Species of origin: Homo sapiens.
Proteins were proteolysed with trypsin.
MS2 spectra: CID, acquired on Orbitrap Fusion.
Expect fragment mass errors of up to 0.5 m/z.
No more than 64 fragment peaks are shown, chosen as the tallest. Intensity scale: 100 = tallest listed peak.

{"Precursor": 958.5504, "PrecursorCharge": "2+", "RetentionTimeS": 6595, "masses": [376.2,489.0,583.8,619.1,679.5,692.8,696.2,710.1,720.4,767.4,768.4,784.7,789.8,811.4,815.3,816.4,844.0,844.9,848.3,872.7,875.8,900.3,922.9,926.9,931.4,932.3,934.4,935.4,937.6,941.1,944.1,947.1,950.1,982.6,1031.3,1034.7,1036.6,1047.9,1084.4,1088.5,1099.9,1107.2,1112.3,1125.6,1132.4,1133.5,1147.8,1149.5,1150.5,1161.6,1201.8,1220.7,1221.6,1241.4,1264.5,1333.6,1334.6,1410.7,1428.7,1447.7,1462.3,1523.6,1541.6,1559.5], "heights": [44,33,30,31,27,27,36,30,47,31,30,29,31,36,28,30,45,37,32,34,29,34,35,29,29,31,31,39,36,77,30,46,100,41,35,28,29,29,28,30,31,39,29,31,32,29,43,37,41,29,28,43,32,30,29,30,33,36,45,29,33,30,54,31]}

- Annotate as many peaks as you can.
  376.2 y1 +K(tmt), 934.4 y6, 1149.5 y8 +NT, 1220.7 y9 +A, 1333.6 y10 +L, 696.2 b6, 767.4 b7 +A, 982.6 b9 +NT, 679.5 b6-NH3, 1523.6 b14-NH3, 1221.6 y9 iso1

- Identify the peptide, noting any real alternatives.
  NEIIILANTTNTELK(tmt) (prob. 99%)

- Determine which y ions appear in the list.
  y1, y6, y8, y9 and y10.

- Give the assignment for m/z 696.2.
  The ion at m/z 696.2 is b6, corresponding to the first 6 residues (NEIIIL), charge 1+.

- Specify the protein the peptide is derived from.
  Twinfilin-1 (TWF1, Q12792), residues 209 to 223.